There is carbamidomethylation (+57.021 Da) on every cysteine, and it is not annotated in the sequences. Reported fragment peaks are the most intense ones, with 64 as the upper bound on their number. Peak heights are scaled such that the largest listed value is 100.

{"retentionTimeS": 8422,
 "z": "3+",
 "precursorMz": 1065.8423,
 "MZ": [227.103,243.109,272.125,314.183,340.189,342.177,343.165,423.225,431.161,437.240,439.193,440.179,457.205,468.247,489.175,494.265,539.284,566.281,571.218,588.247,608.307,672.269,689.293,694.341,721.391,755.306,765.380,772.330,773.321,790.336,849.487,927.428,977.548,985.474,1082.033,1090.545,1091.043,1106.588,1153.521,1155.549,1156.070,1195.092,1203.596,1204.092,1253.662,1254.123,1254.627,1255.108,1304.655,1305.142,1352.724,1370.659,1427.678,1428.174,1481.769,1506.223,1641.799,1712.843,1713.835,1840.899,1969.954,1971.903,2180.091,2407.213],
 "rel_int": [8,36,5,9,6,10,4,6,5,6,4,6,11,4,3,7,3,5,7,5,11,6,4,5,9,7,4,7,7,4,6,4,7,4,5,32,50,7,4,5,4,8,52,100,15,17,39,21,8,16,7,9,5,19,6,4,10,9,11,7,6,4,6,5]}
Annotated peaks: y3+ at 423.225 | y4+ at 494.265 | y5+ at 608.307 | y6+ at 721.391 | y7+ at 849.487 | y8+ at 977.548 | y9+ at 1106.588 | y10+ at 1253.662 | y11+ at 1352.724 | y12+ at 1481.769 | y13+ at 1641.799 | y14+ at 1712.843 | y15+ at 1840.899 | y16+ at 1969.954 | y16++ at 985.474 | y18+ at 2180.091 | y18++ at 1090.545 | y20++ at 1203.596 | y21++ at 1254.123 | y22++ at 1304.655 | y24++ at 1427.678 | b3+ at 243.109 | b4+ at 342.177 | b5+ at 457.205 | b6+ at 588.247 | b7+ at 689.293 | b8+ at 790.336 | y18-NH3++ at 1082.033 | y20-NH3++ at 1195.092 | b5-H2O+ at 439.193 | b5-NH3+ at 440.179 | b6-NH3+ at 571.218 | b7-NH3+ at 672.269 | b8-H2O+ at 772.330 | b8-NH3+ at 773.321 | a4+ at 314.183 | int. PE at 227.103 | int. GVD at 272.125 | int. EPI at 340.189 | int. AGVD at 343.165 | int. PEPI at 437.240 | int. PIEQ at 468.247 | int. EQAC at 489.175 | int. PIEQA at 539.284 | int. PEPIE at 566.281 | int. PEPIEQ at 694.341 | y18++ iso1 at 1091.043 | y20++ iso1 at 1204.092 | y21++ iso1 at 1254.627 | y14+ iso1 at 1713.835
Ranked matches: {"NAGVDMTTPEPIEQACEVFEQKLNAFEK": "high"}
Molecular formula: C138H215N35O48S2 | Calculated monoisotopic mass: 3194.4900 Da | Mass error: +4.7 ppm | Bonds covered: 21 of 27 | Protein: Oligopeptidase F (SAV1000, A0A0H3JQU5) | Position in protein: 571-598 | Neutral mass: 3194.505 Da | Residues whose order the peaks leave open: N1-G3, P9-E10, P11-I12, F26-K28

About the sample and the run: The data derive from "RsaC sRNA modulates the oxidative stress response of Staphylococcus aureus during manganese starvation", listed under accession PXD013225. The analysed material came from Staphylococcus aureus. The study examines how the atypical small RNA RsaC of Staphylococcus aureus controls the oxidative stress response, manganese import and nutritional immunity. Label-free proteomics compared cytoplasmic proteins of tested strains grown for 6 h in BHI or in manganese-depleted (chelex-treated) BHI with or without added MnCl2. Proteins were proteolysed with trypsin.